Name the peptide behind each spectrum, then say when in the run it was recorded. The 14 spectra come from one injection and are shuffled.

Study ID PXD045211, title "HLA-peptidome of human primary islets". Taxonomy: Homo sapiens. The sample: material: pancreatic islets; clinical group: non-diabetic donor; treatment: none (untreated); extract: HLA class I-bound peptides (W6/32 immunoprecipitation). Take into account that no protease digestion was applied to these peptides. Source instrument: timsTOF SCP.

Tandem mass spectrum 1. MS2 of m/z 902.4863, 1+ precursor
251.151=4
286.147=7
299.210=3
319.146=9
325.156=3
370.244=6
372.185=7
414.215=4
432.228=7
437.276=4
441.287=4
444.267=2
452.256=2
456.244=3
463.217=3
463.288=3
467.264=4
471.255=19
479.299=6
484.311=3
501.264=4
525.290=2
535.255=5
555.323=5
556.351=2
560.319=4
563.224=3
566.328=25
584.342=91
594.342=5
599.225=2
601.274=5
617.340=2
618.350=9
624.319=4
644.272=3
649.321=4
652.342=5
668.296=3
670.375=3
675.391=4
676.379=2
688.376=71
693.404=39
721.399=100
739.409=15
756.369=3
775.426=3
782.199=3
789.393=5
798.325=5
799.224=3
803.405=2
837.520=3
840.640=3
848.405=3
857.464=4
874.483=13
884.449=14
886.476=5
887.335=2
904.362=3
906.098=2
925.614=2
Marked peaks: 319.15 (y2), 432.23 (y3), 560.32 (y4), 617.34 (y5), 688.38 (y6), 803.41 (y7), 471.26 (b5), 584.34 (b6), 721.40 (b7), 414.22 (y3-H2O), 325.16 (b4-H2O), 566.33 (b6-H2O), 556.35 (a6), 693.40 (a7), 884.45 (precursor-H2O), 251.15 (int LH), 299.21 (int GKL), 370.24 (int AGKL), 372.19 (int DAGK)
Proposed sequence: VDAGKLHY (confidence 99%)
Eluted at 13.7 min

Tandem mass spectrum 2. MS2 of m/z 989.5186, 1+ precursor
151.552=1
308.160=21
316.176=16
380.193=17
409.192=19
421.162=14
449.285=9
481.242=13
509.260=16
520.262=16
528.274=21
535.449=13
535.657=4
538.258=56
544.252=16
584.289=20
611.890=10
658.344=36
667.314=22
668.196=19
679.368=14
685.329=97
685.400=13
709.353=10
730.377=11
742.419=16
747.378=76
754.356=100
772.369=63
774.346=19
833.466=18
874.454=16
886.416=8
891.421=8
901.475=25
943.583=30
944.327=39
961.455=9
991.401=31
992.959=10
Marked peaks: 509.26 (y5), 747.38 (y7), 380.19 (b3), 481.24 (b4), 538.26 (b5), 685.33 (b6), 772.37 (b7), 520.26 (b5-H2O), 667.31 (b6-H2O), 754.36 (b7-H2O)
Proposed sequence: LEHTGFSKA (confidence 99%)
Eluted at 11.1 min

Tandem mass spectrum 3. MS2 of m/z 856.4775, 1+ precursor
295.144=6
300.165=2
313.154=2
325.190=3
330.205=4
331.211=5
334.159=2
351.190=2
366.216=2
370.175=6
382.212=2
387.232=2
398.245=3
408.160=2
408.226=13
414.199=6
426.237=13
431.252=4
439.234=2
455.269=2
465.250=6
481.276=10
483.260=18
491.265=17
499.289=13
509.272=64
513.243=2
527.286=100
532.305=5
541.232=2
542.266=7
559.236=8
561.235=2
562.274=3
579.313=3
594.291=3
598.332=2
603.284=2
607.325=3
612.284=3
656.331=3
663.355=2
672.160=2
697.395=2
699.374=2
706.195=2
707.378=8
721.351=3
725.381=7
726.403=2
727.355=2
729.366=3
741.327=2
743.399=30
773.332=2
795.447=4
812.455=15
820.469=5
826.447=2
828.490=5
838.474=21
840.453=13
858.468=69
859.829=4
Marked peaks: 330.21 (y3), 431.25 (y4), 532.31 (y5), 743.40 (y7), 325.19 (b3), 426.24 (b4), 527.29 (b5), 725.38 (b7), 408.23 (b4-H2O), 509.27 (b5-H2O), 707.38 (b7-H2O), 398.25 (a4), 499.29 (a5), 697.40 (a7), 838.47 (precursor-H2O), 295.14 (int PNT-H2O), 313.15 (int PNT), 414.20 (int PNTT)
Proposed sequence: LPNTTPTI (confidence 99%)
Eluted at 38.9 min

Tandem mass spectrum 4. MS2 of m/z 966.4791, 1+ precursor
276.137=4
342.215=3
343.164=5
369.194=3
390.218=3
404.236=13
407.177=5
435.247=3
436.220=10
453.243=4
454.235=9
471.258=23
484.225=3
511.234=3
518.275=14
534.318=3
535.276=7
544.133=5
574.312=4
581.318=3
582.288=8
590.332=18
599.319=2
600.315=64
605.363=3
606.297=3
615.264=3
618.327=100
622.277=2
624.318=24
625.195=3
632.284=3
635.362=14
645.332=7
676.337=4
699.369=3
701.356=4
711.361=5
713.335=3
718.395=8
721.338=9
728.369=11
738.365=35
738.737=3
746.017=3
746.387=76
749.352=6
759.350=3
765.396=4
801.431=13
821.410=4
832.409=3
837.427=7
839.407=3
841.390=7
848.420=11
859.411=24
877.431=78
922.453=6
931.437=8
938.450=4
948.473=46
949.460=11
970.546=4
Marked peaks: 624.32 (y5), 738.37 (y6), 837.43 (y7), 343.16 (b3), 471.26 (b4), 618.33 (b5), 746.39 (b6), 877.43 (b7), 721.34 (y6-NH3), 453.24 (b4-H2O), 454.24 (b4-NH3), 600.32 (b5-H2O), 728.37 (b6-H2O), 859.41 (b7-H2O), 590.33 (a5), 718.40 (a6), 948.47 (precursor-H2O), 949.46 (precursor-NH3), 276.14 (int FQ), 342.22 (int VNK), 390.22 (int NKF), 404.24 (int KFQ), 407.18 (int FQM), 518.28 (int NKFQ), 535.28 (int KFQM)
Proposed sequence: EVNKFQMA (confidence 99%)
Eluted at 15.9 min

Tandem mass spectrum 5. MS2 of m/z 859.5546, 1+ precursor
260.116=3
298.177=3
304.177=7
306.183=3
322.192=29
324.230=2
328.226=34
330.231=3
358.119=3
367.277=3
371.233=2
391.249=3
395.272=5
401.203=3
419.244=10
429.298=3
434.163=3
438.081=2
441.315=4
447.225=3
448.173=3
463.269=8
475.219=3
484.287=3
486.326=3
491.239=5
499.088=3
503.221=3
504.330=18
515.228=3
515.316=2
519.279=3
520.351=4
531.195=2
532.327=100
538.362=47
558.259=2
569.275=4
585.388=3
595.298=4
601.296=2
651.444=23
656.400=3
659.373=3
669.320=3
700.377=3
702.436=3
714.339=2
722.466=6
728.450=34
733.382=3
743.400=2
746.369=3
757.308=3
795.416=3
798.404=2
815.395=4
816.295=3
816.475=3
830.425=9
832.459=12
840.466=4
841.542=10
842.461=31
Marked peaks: 328.23 (y3), 441.32 (y4), 538.36 (y5), 651.44 (y6), 322.19 (b3), 419.24 (b4), 532.33 (b5), 728.45 (b7), 391.25 (a4), 504.33 (a5), 841.54 (precursor-H2O), 324.23 (int LPI), 395.27 (int ALPI)
Proposed sequence: HALPIPVI (confidence 98%)
Eluted at 54.5 min

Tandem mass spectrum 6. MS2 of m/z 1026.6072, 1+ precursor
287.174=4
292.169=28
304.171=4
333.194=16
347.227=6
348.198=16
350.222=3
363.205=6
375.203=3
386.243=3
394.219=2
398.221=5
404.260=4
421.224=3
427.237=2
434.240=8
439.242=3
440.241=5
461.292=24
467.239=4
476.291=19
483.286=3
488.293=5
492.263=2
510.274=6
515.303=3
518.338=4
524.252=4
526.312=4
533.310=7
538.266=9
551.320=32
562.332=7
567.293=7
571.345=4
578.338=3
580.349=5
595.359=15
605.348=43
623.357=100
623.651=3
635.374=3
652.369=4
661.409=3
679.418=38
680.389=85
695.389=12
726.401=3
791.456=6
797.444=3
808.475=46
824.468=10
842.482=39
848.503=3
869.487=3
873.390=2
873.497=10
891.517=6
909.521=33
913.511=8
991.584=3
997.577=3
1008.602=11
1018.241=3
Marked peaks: 347.23 (y3), 404.26 (y4), 551.32 (y5), 679.42 (y6), 842.48 (y7), 913.51 (y8), 348.20 (b3), 476.29 (b4), 623.36 (b5), 680.39 (b6), 808.48 (b7), 909.52 (b8), 386.24 (y4-H2O), 533.31 (y5-H2O), 661.41 (y6-H2O), 824.47 (y7-H2O), 605.35 (b5-H2O), 791.46 (b7-NH3), 891.52 (b8-H2O), 595.36 (a5), 1008.60 (precursor-H2O), 287.17 (int GKT), 292.17 (int YK), 333.19 (int KFG), 363.21 (int AYK), 434.24 (int FGKT), 439.24 (int YKF), 461.29 (int KFGK), 510.27 (int AYKF)
Proposed sequence: IAYKFGKTV (confidence 99%)
Eluted at 24.2 min

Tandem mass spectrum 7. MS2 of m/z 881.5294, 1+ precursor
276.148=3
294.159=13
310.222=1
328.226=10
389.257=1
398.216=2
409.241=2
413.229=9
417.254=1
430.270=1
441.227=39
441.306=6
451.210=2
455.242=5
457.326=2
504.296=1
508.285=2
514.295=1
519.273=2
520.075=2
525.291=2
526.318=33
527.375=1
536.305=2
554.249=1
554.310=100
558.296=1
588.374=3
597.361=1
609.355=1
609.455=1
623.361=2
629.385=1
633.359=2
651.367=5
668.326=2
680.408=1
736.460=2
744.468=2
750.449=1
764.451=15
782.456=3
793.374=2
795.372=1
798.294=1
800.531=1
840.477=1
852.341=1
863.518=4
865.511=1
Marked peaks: 328.23 (y3), 441.31 (y4), 588.37 (y5), 744.47 (y7), 294.16 (b3), 441.23 (b4), 554.31 (b5), 651.37 (b6), 764.45 (b7), 536.31 (b5-H2O), 633.36 (b6-H2O), 413.23 (a4), 526.32 (a5), 623.36 (a6), 736.46 (a7), 863.52 (precursor-H2O), 417.25 (int GVFL)
Proposed sequence: HGVFLPLV (confidence 99%)
Eluted at 58.2 min

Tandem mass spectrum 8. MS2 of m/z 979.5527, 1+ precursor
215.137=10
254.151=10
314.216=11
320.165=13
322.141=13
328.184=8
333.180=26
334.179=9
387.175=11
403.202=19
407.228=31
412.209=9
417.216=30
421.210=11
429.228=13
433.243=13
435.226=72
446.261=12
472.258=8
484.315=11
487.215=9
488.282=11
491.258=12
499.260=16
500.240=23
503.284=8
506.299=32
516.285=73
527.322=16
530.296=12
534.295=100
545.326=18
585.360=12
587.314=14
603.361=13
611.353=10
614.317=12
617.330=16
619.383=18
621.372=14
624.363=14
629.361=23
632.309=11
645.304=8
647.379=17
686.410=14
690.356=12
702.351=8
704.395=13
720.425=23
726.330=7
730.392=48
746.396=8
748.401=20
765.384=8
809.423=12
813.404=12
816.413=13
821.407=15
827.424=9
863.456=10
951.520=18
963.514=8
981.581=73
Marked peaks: 333.18 (y3), 446.26 (y4), 545.33 (y5), 765.38 (y7), 215.14 (b2), 435.23 (b4), 534.30 (b5), 647.38 (b6), 748.40 (b7), 429.23 (y4-NH3), 527.32 (y5-H2O), 690.36 (y6-H2O), 417.22 (b4-H2O), 516.29 (b5-H2O), 629.36 (b6-H2O), 730.39 (b7-H2O), 407.23 (a4), 506.30 (a5), 619.38 (a6), 720.43 (a7), 320.17 (int GYV), 334.18 (int IGY), 433.24 (int IGYV)
Proposed sequence: TIGYVLTNV (confidence 99%)
Eluted at 54.3 min

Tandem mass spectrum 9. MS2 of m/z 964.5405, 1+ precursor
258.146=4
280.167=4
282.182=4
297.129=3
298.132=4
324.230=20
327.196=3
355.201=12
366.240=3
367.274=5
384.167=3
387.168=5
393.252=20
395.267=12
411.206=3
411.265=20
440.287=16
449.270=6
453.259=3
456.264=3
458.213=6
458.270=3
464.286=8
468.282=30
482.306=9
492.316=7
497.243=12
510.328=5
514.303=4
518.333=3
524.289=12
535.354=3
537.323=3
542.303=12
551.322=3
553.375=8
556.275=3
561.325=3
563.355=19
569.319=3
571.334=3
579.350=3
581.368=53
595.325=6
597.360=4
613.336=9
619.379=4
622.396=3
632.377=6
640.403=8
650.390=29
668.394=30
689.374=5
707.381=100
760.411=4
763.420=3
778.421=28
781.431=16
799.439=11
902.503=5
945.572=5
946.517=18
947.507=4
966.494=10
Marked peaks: 297.13 (y2), 384.17 (y3), 497.24 (y4), 707.38 (y6), 778.42 (y7), 258.15 (b3), 355.20 (b4), 468.28 (b5), 581.37 (b6), 668.39 (b7), 799.44 (b8), 689.37 (y6-H2O), 760.41 (y7-H2O), 563.36 (b6-H2O), 650.39 (b7-H2O), 781.43 (b8-H2O), 440.29 (a5), 553.38 (a6), 640.40 (a7), 946.52 (precursor-H2O), 947.51 (precursor-NH3), 282.18 (int API), 324.23 (int PIL), 395.27 (int APIL), 411.27 (int PILS), 542.30 (int PILSM)
Proposed sequence: SVAPILSMF (confidence 90%)
Eluted at 71.8 min

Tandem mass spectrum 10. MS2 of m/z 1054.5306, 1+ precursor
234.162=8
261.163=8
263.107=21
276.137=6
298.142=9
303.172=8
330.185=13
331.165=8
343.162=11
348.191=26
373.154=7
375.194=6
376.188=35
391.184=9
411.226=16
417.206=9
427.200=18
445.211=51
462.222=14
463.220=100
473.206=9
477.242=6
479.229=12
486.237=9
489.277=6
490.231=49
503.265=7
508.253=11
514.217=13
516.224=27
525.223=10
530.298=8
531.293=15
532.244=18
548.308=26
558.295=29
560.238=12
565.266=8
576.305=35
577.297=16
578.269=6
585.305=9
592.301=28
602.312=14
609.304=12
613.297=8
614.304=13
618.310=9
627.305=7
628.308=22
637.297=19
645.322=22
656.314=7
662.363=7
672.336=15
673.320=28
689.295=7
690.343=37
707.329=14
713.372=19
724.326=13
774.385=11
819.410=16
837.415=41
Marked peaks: 479.23 (y4), 592.30 (y5), 707.33 (y6), 348.19 (b3), 463.22 (b4), 576.31 (b5), 690.34 (b6), 837.42 (b7), 445.21 (b4-H2O), 558.30 (b5-H2O), 672.34 (b6-H2O), 673.32 (b6-NH3), 819.41 (b7-H2O), 548.31 (a5), 343.16 (int DLN), 376.19 (int LFD), 489.28 (int LFDL), 490.23 (int FDLN), 503.27 (int LNFQ)
Proposed sequence: SLFDLNFQA (confidence 99%)
Eluted at 69.8 min

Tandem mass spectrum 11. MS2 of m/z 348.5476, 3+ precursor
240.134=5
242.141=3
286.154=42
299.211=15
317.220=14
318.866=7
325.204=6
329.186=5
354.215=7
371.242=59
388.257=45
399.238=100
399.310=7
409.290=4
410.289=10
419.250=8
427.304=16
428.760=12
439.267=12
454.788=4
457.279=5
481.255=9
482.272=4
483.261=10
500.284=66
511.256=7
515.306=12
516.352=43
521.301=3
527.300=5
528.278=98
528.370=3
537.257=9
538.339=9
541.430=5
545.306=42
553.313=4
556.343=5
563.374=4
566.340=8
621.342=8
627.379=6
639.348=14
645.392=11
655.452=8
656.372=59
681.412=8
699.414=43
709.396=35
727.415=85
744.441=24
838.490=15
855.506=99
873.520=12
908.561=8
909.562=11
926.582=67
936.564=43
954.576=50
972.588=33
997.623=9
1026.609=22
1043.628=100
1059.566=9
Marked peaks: 317.22 (y3), 388.26 (y4), 516.35 (y5), 645.39 (y6), 286.15 (b2), 399.24 (b3), 528.28 (b4), 656.37 (b5), 727.42 (b6), 855.51 (b7), 954.58 (b8), 299.21 (y3-H2O), 627.38 (y6-H2O), 511.26 (b4-NH3), 639.35 (b5-NH3), 709.40 (b6-H2O), 838.49 (b7-NH3), 419.25 (b7-H2O^2+), 936.56 (b8-H2O), 371.24 (a3), 500.28 (a4), 699.41 (a6), 926.58 (a8), 1043.63 (precursor), 329.19 (int EKA), 427.30 (int KAKV), 457.28 (int EKAK)
Proposed sequence: RELEKAKVA (confidence 99%)
Eluted at 4.1 min

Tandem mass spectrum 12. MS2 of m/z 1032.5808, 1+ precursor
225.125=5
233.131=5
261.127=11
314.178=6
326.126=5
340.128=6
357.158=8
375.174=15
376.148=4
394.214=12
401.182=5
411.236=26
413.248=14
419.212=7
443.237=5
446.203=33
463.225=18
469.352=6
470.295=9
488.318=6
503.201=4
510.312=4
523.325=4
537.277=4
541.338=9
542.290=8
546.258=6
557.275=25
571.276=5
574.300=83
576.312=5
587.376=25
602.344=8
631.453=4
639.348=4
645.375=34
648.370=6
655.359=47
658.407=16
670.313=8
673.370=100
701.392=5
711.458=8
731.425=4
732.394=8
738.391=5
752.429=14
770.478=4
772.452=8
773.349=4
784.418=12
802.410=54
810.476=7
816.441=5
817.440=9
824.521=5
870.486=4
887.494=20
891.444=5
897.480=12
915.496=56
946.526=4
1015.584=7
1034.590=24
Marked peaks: 587.38 (y5), 658.41 (y6), 772.45 (y7), 261.13 (b2), 375.17 (b3), 446.20 (b4), 574.30 (b5), 673.37 (b6), 802.41 (b7), 915.50 (b8), 557.28 (b5-NH3), 655.36 (b6-H2O), 897.48 (b8-H2O), 233.13 (a2), 645.38 (a6), 887.49 (a8), 314.18 (int NAK), 411.24 (int PNAK), 413.25 (int NAKV), 470.30 (int KVEL), 510.31 (int PNAKV), 639.35 (int PNAKVE)
Proposed sequence: YPNAKVELV (confidence 99%)
Eluted at 36.1 min

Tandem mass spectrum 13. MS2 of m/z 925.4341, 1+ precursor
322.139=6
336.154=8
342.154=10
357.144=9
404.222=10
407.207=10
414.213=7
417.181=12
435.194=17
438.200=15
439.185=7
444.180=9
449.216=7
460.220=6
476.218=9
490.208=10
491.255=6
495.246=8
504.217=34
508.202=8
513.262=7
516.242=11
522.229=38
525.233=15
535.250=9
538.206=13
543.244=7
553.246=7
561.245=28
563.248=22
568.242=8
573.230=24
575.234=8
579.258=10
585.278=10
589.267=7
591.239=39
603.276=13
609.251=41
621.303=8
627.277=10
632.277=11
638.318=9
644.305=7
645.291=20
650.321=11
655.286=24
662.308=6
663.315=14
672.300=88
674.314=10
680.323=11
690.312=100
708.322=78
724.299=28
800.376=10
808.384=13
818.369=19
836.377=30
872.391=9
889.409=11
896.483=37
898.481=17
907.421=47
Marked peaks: 404.22 (y4), 491.26 (y5), 638.32 (y6), 435.19 (b4), 522.23 (b5), 609.25 (b6), 708.32 (b7), 836.38 (b8), 621.30 (y6-NH3), 417.18 (b4-H2O), 504.22 (b5-H2O), 591.24 (b6-H2O), 690.31 (b7-H2O), 818.37 (b8-H2O), 680.32 (a7), 808.38 (a8), 907.42 (precursor-H2O), 322.14 (int FSS), 336.15 (int TFS)
Proposed sequence: GETFSSVQA (confidence 99%)
Eluted at 30.2 min

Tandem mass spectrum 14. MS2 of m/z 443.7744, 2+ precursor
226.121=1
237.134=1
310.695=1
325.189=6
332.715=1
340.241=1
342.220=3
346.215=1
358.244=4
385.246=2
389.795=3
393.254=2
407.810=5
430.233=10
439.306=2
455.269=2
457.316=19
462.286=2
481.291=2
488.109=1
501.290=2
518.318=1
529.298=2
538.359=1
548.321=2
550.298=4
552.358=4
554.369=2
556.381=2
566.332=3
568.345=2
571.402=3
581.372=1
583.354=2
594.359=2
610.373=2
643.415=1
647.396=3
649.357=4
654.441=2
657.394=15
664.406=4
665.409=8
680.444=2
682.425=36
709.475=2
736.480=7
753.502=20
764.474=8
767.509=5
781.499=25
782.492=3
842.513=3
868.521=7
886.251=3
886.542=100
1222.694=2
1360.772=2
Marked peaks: 430.23 (y4), 529.30 (y5), 657.39 (y6), 393.25 (y7^2+), 358.24 (b3), 457.32 (b4), 554.37 (b5), 682.43 (b6), 781.50 (b7), 340.24 (b3-H2O), 439.31 (b4-H2O), 664.41 (b6-H2O), 665.41 (b6-NH3), 332.72 (b6-H2O^2+), 764.47 (b7-NH3), 654.44 (a6), 753.50 (a7), 886.54 (precursor), 325.19 (int VPQ), 782.49 (b7 isotope)
Proposed sequence: TKKVPQVS (confidence 99%)
Eluted at 2.7 min